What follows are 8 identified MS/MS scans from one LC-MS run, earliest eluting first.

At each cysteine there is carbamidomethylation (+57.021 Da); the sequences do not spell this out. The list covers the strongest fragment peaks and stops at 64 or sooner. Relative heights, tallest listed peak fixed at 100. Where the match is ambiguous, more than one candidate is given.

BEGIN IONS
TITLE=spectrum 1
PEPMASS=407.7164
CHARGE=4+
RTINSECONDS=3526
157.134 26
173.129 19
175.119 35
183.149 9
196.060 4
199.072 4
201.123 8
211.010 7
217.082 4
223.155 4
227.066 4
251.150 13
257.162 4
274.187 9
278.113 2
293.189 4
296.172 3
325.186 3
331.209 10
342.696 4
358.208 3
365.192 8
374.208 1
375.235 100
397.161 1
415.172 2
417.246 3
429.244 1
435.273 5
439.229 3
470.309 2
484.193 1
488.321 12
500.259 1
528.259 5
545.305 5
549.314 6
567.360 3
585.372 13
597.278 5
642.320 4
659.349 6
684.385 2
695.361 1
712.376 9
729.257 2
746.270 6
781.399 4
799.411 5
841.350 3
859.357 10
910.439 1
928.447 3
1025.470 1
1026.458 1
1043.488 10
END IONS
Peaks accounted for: 157.13: a2 | 173.13: TV-CO internal | 175.12: y1 | 199.07: SE-H2O internal | 201.12: TV internal | 217.08: SE internal | 223.16: LH-CO internal | 251.15: LH internal | 257.16: y2-NH3 | 274.19: y2 | 278.11: NY internal | 293.19: y5 2+ | 358.21: y3-NH3 | 365.19: LHN internal | 375.24: y3 | 415.17: HNY internal | 435.27: b4 | 470.31: y4-H2O | 488.32: y4 | 528.26: LHNY internal | 549.31: b5 | 567.36: y5-H2O | 585.37: y5 | 684.39: a6 | 712.38: b6 | 781.40: b7-H2O | 799.41: b7 | 910.44: b8-H2O | 928.45: b8 | 1025.47: b9-H2O | 1026.46: b9-NH3 | 1043.49: b9
Proposed peptides:
- AILHNYSEDPITVR 99%
Theoretical neutral mass: 1626.8366 Da | Error: -0.0 ppm

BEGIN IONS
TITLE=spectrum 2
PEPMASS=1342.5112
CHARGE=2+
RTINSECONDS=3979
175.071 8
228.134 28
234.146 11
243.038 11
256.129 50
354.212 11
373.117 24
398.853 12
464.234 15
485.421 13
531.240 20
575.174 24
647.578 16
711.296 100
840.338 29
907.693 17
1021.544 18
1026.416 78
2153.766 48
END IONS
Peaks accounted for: 175.07: b2 | 228.13: VQ internal | 234.15: y2 | 256.13: b3-H2O | 373.12: PCD internal | 464.23: y4 | 531.24: b5 | 575.17: PCDSD internal | 711.30: y6 | 840.34: y7 | 1026.42: y8 | 2153.77: y17
Proposed peptides:
- SSVQEPCDSDTCYEWESCTESK 90%
Theoretical neutral mass: 2682.9996 Da | Error: +3.1 ppm | From protein: Complement component C6 (CO6, C0H9G0) | Organism: Salmo salar

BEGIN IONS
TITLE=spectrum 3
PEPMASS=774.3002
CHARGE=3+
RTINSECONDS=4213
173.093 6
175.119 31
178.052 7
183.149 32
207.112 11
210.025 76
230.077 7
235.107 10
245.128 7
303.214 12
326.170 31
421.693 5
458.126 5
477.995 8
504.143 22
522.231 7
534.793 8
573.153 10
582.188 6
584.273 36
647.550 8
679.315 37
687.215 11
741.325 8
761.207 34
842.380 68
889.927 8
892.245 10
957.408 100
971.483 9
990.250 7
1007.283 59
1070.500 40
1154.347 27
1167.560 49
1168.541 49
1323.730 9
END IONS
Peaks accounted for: 175.12: y1 | 245.13: FP internal | 303.21: y2 | 326.17: PLD internal | 421.69: y6 2+ | 458.13: b3 | 504.14: b8 2+ | 573.15: b4 | 584.27: y9 2+ | 679.32: y5 | 761.21: b6 | 842.38: y6 | 892.25: b7 | 957.41: y7 | 1007.28: b8 | 1070.50: y8 | 1154.35: b9 | 1167.56: y9
Proposed peptides:
- CCHDGMMDFPLDYSCEKR 99%
Theoretical neutral mass: 2319.8840 Da | Error: -2.2 ppm | From protein: Complement C3 (LOC106569365, A0A1S3LZ12) | Organism: Salmo salar

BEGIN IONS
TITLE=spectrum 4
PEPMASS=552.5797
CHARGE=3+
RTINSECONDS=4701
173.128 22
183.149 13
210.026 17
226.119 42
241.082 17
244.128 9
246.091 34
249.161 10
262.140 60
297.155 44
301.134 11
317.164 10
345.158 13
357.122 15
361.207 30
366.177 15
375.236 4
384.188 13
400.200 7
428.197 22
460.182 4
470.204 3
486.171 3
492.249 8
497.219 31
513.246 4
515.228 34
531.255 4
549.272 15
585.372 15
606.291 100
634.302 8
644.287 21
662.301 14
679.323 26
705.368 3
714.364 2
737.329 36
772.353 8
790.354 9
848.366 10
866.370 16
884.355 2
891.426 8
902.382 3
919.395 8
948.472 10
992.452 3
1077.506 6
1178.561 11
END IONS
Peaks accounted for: 226.12: PQ internal | 244.13: y2-H2O | 246.09: MGG internal | 262.14: y2 | 297.16: PQA internal | 345.16: GGMV internal | 361.21: y3 | 384.19: PQAS internal | 400.20: a4 | 428.20: b4 | 492.25: y4 | 497.22: b5-H2O | 515.23: b5 | 531.26: y5-H2O | 549.27: y5 | 606.29: y6 | 634.30: a6 | 644.29: b6-H2O | 662.30: b6 | 737.33: y7 | 772.35: b7-H2O | 790.35: b7 | 848.37: y8-H2O | 866.37: y8 | 919.40: b8
Proposed peptides:
- MPQASFQEMGGMVDK 99%
Theoretical neutral mass: 1654.7153 Da | Error: +1.2 ppm | From protein: Albumin 1 (alb1, P21848) | Organism: Salmo salar

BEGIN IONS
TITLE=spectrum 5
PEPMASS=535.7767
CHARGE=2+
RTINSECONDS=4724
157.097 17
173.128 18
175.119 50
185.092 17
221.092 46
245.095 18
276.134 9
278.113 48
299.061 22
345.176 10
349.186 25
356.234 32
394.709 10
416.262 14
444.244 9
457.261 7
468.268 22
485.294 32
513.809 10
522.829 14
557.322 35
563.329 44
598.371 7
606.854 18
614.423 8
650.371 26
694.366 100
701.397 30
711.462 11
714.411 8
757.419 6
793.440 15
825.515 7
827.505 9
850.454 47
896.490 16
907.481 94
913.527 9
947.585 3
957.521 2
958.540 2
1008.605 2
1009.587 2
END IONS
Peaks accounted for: 157.10: GV internal | 175.12: y1 | 221.09: b2 | 276.13: FQ internal | 278.11: b3 | 416.26: y3 | 563.33: y4 | 694.37: y5 | 793.44: y6 | 850.45: y7 | 907.48: y8
Proposed peptides:
- YGGVMFQLR 99%
Theoretical neutral mass: 1069.5379 Da | Error: +0.9 ppm | From protein: von Willebrand factor (vwf, A0ABM3CDC4) | Organism: Salmo salar

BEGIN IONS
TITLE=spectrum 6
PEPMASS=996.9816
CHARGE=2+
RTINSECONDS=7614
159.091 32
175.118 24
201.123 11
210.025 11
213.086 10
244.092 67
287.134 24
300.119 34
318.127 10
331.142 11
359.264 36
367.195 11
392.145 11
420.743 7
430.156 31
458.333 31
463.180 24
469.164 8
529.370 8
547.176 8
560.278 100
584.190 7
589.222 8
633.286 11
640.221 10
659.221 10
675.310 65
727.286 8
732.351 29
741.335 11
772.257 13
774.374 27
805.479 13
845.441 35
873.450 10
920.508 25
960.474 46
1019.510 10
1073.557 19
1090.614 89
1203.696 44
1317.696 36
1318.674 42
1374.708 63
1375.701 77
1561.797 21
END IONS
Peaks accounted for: 244.09: b3 | 359.26: y3 | 392.15: DEF internal | 430.16: b5 | 458.33: y4 | 463.18: DEFA internal | 469.16: b6-H2O | 529.37: y5 | 584.19: b7-H2O | 659.22: b8 | 772.26: b9-H2O | 805.48: y7 | 920.51: y8 | 1090.61: y10 | 1203.70: y11 | 1317.70: y12-NH3
Proposed peptides:
- AGDADGDGMIGIDEFAVLVK 99%
Theoretical neutral mass: 1991.9510 Da | Error: -1.2 ppm

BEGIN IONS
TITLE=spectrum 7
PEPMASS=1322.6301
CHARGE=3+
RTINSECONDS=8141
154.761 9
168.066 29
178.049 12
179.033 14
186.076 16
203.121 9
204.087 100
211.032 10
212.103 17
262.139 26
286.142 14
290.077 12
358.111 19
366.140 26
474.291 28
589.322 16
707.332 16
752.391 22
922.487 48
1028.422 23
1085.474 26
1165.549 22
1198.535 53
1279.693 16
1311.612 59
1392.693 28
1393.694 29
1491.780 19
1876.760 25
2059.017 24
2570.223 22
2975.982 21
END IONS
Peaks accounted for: 262.14: y2 | 474.29: y4 | 589.32: y5 | 752.39: y6 | 922.49: y8 | 1028.42: b9 | 1198.54: b11 | 1311.61: b12 | 1392.69: y12 | 1393.69: y12 isotope | 1491.78: y13
Proposed peptides:
- TITCHGGDWGLITSSCEPNFQLVNIQDGLYDLVDK 90%
Theoretical neutral mass: 3964.8612 Da | Error: +1.8 ppm | From protein: Uncharacterized protein (LOC106570873, A0ABM3CXL7) | Organism: Salmo salar

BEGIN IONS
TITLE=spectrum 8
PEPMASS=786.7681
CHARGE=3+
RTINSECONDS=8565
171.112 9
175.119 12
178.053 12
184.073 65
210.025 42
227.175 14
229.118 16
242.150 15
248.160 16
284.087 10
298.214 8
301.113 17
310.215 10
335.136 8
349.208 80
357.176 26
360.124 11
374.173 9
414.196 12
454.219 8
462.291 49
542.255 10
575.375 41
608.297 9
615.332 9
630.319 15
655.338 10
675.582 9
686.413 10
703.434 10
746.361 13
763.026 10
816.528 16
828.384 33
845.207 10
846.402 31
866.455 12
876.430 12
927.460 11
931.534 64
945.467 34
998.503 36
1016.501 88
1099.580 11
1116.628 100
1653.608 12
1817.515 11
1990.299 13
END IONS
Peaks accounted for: 171.11: b2 | 227.18: LL internal | 229.12: DL internal | 242.15: LQ internal | 248.16: y2 | 298.21: ALL internal | 301.11: GQD internal | 349.21: y3 | 357.18: QDL internal | 414.20: LGQD internal | 462.29: y4 | 575.38: y5 | 630.32: b6 | 686.41: y6-NH3 | 703.43: y6 | 828.38: b8-H2O | 846.40: b8 | 927.46: b9-H2O | 931.53: y8 | 945.47: b9 | 998.50: b10-H2O | 1016.50: b10 | 1116.63: y10
Proposed peptides:
- LGPYAQDTVALLGQDLQLLTTK 99%
Theoretical neutral mass: 2357.2842 Da | Error: -0.7 ppm | From protein: Apolipoprotein Eb (apoeb, A0A1S3N6Y0) | Organism: Salmo salar

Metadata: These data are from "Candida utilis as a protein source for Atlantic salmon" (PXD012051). Source species: Salmo salar. Recorded for this sample: material: blood plasma. Digested with trypsin. Run on Q Exactive.